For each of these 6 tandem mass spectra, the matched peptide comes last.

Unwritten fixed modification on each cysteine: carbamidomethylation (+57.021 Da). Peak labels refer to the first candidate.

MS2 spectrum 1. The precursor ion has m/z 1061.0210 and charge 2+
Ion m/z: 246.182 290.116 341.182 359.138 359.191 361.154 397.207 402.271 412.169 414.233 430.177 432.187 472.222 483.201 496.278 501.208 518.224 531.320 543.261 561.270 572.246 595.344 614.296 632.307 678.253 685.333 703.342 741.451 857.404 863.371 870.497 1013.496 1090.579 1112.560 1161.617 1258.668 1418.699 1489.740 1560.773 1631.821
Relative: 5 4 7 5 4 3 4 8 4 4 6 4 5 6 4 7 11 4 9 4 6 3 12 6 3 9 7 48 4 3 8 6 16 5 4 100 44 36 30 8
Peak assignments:
246.182 → y2 +VK
402.271 → y4 +GV
531.320 → y5 +E
741.451 → y7 +PL
870.497 → y8 +E
1090.579 → y10 +GY
1161.617 → y11 +A
1258.668 → y12 +P
1418.699 → y13 +C
1489.740 → y14 +A
1560.773 → y15 +A
1631.821 → y16 +A
359.191 → b4
561.270 → b6 +MA
632.307 → b7 +A
703.342 → b8 +A
863.371 → b9 +C
341.182 → b4-18
472.222 → b5-18
543.261 → b6-18
614.296 → b7-18
685.333 → b8-18
290.116 → int(SMA)
361.154 → int(SMAA)
397.207 → int(PLEG)
496.278 → int(PLEGV)
518.224 → int(PAGYE)
595.344 → int(PLEGVV)
Possible peptides:
1. TGISMAAACPAGYEPLEGVVK [very strong]

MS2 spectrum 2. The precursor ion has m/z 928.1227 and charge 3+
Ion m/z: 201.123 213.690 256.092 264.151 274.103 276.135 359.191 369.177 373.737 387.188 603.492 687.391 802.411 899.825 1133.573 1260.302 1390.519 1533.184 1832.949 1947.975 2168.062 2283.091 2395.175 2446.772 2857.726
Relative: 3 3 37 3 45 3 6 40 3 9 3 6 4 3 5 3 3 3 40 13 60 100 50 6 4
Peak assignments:
687.391 → y5
802.411 → y6 +D
1832.949 → y16
1947.975 → y17 +D
2168.062 → y19 +GY
2283.091 → y20 +D
274.103 → b3 +DAS
387.188 → b4 +I
256.092 → b3-18
369.177 → b4-18
359.191 → a4
201.123 → int(SI)
Possible peptides:
1. DASILDGYDSPFLVLASTDDRELNR [strong]

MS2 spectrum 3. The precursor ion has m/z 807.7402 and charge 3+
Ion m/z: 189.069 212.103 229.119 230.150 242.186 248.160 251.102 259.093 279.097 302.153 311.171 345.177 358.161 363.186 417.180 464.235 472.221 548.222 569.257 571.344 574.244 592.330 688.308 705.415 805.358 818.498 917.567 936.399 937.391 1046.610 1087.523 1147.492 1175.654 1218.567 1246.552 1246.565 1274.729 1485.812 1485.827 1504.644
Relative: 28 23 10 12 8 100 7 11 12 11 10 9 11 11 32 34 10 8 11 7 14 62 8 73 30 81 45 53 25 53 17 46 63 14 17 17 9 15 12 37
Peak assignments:
248.160 → y2 +TK
363.186 → y3 +D
464.235 → y4 +T
592.330 → y5 +K
705.415 → y6 +I
818.498 → y7 +I
917.567 → y8 +V
1046.610 → y9 +E
1175.654 → y10 +E
1274.729 → y11 +V
1485.812 → y13 +PN
189.069 → b2 +MG
302.153 → b3 +L
417.180 → b4 +D
548.222 → b5 +M
805.358 → b7 +KE
936.399 → b8 +M
1147.492 → b10 +PN
574.244 → b10^2
1246.565 → b11 +V
688.308 → b12^2 +E
1504.644 → b13 +E
1087.523 → b19^2
230.150 → y2-18
345.177 → y3-18
1218.567 → a11
212.103 → int(PN)
229.119 → int(LD)
242.186 → int(IK)
259.093 → int(EE)
311.171 → int(PNV)
358.161 → int(VEE)
569.257 → int(PNVEE)
Possible peptides:
1. MGLDMKEMPNVEEVIIKTDTK [very strong]

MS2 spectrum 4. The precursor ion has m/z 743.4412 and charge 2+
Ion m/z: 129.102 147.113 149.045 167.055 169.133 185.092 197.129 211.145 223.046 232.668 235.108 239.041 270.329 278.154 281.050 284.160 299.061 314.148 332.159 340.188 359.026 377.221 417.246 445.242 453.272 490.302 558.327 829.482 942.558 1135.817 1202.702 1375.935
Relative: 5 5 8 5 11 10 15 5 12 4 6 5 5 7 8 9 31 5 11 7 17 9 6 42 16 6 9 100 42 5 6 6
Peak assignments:
147.113 → y1 +K
278.154 → y2 +M
377.221 → y3 +V
490.302 → y4 +I
829.482 → y7 +PLE
942.558 → y8 +L
1202.702 → y10 +FL
197.129 → b2 +VP
284.160 → b3 +S
129.102 → y1-18
169.133 → a2
185.092 → int(PS)
211.145 → int(LP)
235.108 → int(SF)
314.148 → int(PSF-18)
332.159 → int(PSF)
340.188 → int(PLE)
445.242 → int(PSFL)
453.272 → int(LPLE)
558.327 → int(PSFLL)
Possible peptides:
1. VPSFLLPLEIVMK [very strong]

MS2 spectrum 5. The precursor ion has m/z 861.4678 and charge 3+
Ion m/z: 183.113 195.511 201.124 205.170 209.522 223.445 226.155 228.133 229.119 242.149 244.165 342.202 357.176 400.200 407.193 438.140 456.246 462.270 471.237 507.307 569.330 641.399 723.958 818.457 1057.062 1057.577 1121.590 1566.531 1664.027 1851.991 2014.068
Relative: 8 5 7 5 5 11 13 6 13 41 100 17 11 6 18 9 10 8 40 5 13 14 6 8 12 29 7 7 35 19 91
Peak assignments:
244.165 → y2 +PK
641.399 → y12^2
2014.068 → y18
229.119 → b2 +LD
342.202 → b3 +I
569.330 → b5 +QV
226.155 → y2-18
201.124 → a2
228.133 → int(QV)
242.149 → int(IQ)
357.176 → int(DIQ)
456.246 → int(DIQV)
Possible peptides:
1. LDIQVYEPMPDGRVIIEGISLPK [strong]

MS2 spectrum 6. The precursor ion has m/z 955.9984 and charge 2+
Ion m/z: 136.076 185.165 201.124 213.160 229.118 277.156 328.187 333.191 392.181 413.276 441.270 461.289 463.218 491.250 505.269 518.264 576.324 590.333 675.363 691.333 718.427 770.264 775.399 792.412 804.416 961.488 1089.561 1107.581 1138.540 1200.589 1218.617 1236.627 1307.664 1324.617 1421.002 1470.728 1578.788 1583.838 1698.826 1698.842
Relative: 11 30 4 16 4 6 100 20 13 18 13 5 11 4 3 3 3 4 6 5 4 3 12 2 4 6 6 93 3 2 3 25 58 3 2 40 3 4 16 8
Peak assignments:
333.191 → y2 +WK
461.289 → y3 +K
590.333 → y4 +E
718.427 → y5 +K
1107.581 → y8 +PEY
1236.627 → y9 +E
1307.664 → y10 +A
1470.728 → y11 +Y
792.412 → y12^2 +L
1698.842 → y13 +D
213.160 → b2 +LV
328.187 → b3 +D
441.270 → b4 +L
675.363 → b6 +YA
804.416 → b7 +E
1578.788 → b13
1089.561 → y8-18
1218.617 → y9-18
185.165 → a2
413.276 → a4
201.124 → int(DL-28)
229.118 → int(DL)
277.156 → int(LY)
392.181 → int(DLY)
463.218 → int(DLYA)
491.250 → int(VDLY)
518.264 → int(PEYK)
775.399 → int(PEYKEK)
136.076 → immonium Y
Possible peptides:
1. LVDLYAEPEYKEKWK [very strong]

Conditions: Sample from Nitrososphaera viennensis EN76. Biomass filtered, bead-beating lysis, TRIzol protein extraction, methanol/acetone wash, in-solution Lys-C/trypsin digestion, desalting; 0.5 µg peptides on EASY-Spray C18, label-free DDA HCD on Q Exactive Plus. The enzyme used for digestion was trypsin. MS instrument: Q Exactive Plus. The peak lists were processed by MaxQuant, which moves fragments of known charge to their 1+ m/z.